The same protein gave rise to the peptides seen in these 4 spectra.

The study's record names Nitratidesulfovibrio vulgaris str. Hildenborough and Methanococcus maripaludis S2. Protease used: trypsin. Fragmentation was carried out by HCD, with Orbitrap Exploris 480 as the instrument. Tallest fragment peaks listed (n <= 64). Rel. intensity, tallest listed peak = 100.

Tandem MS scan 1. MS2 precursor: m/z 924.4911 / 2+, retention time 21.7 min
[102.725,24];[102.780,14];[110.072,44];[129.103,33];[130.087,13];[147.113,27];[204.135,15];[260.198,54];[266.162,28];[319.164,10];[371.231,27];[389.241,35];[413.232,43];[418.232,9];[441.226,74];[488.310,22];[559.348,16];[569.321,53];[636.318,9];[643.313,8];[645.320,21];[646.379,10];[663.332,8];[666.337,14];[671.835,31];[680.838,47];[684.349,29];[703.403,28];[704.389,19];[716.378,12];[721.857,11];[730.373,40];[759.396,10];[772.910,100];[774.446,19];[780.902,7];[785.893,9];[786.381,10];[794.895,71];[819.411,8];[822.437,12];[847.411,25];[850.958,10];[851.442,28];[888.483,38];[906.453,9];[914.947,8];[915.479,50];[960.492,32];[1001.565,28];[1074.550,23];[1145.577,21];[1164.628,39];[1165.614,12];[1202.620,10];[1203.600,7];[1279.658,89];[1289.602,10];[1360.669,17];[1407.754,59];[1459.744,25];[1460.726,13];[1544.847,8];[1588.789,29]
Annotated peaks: {"110.07": "imm. H", "129.10": "y1-H2O", "130.09": "y1-NH3", "147.11": "y1", "260.20": "y2", "266.16": "int HK", "371.23": "y3-H2O", "389.24": "y3", "413.23": "a4", "441.23": "b4", "488.31": "y4", "559.35": "y5", "569.32": "b5", "636.32": "b12-H2O 2+", "645.32": "b12 2+", "646.38": "y6", "666.34": "b6-H2O", "671.84": "b13-H2O 2+", "680.84": "b13 2+", "684.35": "b6", "703.40": "y7", "721.86": "b14-NH3 2+", "730.37": "b14 2+", "772.91": "y14 2+", "774.45": "y8", "785.89": "b15-H2O 2+", "786.38": "b15-NH3 2+", "794.90": "b15 2+", "822.44": "y15 2+", "847.41": "b7", "850.96": "y16 2+", "851.44": "b16 2+", "888.48": "y9", "915.48": "precursor-H2O 2+", "960.49": "b8", "1001.57": "y10", "1074.55": "b9", "1145.58": "b10", "1164.63": "y11", "1279.66": "y12", "1360.67": "b13", "1407.75": "y13", "1459.74": "b14", "1588.79": "b15"}
Best match: FGVHKDYLNAGSAVEIK
Posterior probability: 99%

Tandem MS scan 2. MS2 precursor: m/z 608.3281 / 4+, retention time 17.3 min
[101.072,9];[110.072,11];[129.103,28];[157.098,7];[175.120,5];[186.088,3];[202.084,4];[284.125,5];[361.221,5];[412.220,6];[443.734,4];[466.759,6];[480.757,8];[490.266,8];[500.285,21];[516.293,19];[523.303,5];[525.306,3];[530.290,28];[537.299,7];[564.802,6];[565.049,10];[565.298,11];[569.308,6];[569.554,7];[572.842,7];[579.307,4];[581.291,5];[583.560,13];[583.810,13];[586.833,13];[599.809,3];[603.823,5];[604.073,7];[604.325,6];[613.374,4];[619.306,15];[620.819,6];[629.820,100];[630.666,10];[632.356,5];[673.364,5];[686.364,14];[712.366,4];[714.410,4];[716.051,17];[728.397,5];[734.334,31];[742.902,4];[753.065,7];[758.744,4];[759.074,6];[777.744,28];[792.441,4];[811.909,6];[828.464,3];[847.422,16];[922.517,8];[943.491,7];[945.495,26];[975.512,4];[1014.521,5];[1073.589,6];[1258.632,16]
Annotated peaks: {"101.07": "imm. Q", "110.07": "imm. H", "129.10": "a2", "157.10": "b2", "175.12": "y1", "186.09": "int GQ", "284.13": "int PGE", "361.22": "y3", "412.22": "int PGEK", "490.27": "y4", "523.30": "b6-H2O", "525.31": "int PGEKI", "530.29": "b12 2+", "569.31": "y22 4+", "569.55": "y22 4+ 13C", "579.31": "y16 3+", "581.29": "y10 2+", "583.56": "y23 4+", "583.81": "y23 4+ 13C", "586.83": "b13 2+", "603.82": "precursor-H2O 4+", "604.07": "precursor-NH3 4+", "604.33": "precursor-NH3 4+ 13C", "619.31": "y5", "620.82": "y11-H2O 2+", "629.82": "y11 2+", "630.67": "y18 3+", "673.36": "y19 3+", "686.36": "y12 2+", "716.05": "y21 3+", "728.40": "b16 2+", "734.33": "y6", "758.74": "y22 3+", "759.07": "y22 3+ 13C", "777.74": "y23 3+", "792.44": "b17 2+", "811.91": "y15 2+", "847.42": "y7", "922.52": "b11", "945.50": "y18 2+", "975.51": "y8", "1258.63": "y11"}
Best match: VGQGAKPGIGGHLPGEKIDEEVSR
Posterior probability: 99%

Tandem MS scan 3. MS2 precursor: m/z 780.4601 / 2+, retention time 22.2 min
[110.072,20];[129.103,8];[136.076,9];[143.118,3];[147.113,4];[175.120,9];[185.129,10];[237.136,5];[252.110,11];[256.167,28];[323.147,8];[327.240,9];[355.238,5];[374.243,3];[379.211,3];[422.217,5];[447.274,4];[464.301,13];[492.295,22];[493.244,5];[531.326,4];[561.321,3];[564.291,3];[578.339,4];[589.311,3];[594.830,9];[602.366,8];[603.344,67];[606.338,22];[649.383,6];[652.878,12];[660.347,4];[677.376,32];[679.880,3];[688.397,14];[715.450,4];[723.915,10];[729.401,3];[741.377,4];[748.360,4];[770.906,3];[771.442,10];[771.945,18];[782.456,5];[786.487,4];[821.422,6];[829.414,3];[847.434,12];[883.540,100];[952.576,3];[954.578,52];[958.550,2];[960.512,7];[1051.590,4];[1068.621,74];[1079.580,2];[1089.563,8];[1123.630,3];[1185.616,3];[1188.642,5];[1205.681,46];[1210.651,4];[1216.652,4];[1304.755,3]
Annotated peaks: {"110.07": "imm. H", "175.12": "y1", "185.13": "b2", "237.14": "int VH", "252.11": "int HN", "256.17": "b3", "323.15": "int HNA", "327.24": "a4", "355.24": "b4", "379.21": "int AAVH", "422.22": "int AVHN", "464.30": "a5", "492.30": "b5", "531.33": "y5", "589.31": "b6-NH3", "594.83": "y12-NH3 2+", "602.37": "y6", "603.34": "y12 2+", "606.34": "b6", "649.38": "a7", "652.88": "y13 2+", "660.35": "b7-NH3", "677.38": "b7", "679.88": "y14-NH3 2+", "688.40": "y14 2+", "715.45": "y7", "723.92": "y15 2+", "771.95": "precursor-NH3 2+", "786.49": "y8", "883.54": "y9", "954.58": "y10", "958.55": "b10", "1051.59": "y11-NH3", "1068.62": "y11", "1205.68": "y12", "1304.76": "y13"}
Best match: IAAVHNAPAIASGIVR
Posterior probability: 99%

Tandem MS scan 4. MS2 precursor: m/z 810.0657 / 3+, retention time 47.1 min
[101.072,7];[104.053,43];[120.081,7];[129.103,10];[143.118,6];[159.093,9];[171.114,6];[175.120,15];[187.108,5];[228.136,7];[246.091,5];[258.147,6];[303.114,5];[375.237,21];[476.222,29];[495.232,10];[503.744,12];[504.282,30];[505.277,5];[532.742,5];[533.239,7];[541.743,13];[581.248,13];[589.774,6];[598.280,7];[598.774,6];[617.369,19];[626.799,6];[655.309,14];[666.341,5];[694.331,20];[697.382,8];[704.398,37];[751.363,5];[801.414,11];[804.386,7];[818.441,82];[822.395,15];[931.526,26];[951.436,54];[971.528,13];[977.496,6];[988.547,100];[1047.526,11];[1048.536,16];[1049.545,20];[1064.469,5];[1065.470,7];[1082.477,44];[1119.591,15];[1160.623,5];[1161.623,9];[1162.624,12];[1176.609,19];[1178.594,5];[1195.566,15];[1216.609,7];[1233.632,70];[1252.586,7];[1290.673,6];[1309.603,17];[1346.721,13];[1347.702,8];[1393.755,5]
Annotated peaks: {"101.07": "imm. Q", "104.05": "imm. M", "143.12": "int LG-CO", "159.09": "imm. W", "171.11": "int LG", "175.12": "y1", "228.14": "int LN", "246.09": "int GGM", "303.11": "int GGMG", "375.24": "y3", "476.22": "b8 2+", "504.28": "y4", "532.74": "b9-H2O 2+", "533.24": "b9-H2O 2+ 13C", "541.74": "b9 2+", "581.25": "b5", "589.77": "b10-NH3 2+", "598.28": "b10 2+", "617.37": "y5", "626.80": "b11 2+", "655.31": "b12 2+", "666.34": "a6", "694.33": "b6", "704.40": "y6", "801.41": "y7-NH3", "804.39": "precursor-NH3 3+", "818.44": "y7", "822.40": "b7", "931.53": "y8", "951.44": "b8", "971.53": "y9-NH3", "988.55": "y9", "1064.47": "b9-H2O", "1065.47": "b9-H2O 13C", "1082.48": "b9", "1119.59": "y10", "1176.61": "y11", "1195.57": "b10", "1216.61": "y12-NH3", "1233.63": "y12", "1252.59": "b11", "1309.60": "b12", "1346.72": "y13"}
Best match: AWGHEIQEMLGGMGLNSIESLR
Posterior probability: 99%

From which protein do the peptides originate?
glutamate synthase (NADPH) (DVU_1823, Q72B16, Nitratidesulfovibrio vulgaris).

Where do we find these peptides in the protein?
FGVHKDYLNAGSAVEIK (231-247), VGQGAKPGIGGHLPGEKIDEEVSR (248-271), IAAVHNAPAIASGIVR (317-332), AWGHEIQEMLGGMGLNSIESLR (460-481).

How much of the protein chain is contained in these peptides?
Of the 507 residues in the protein, the peptides cover 79, or 16%.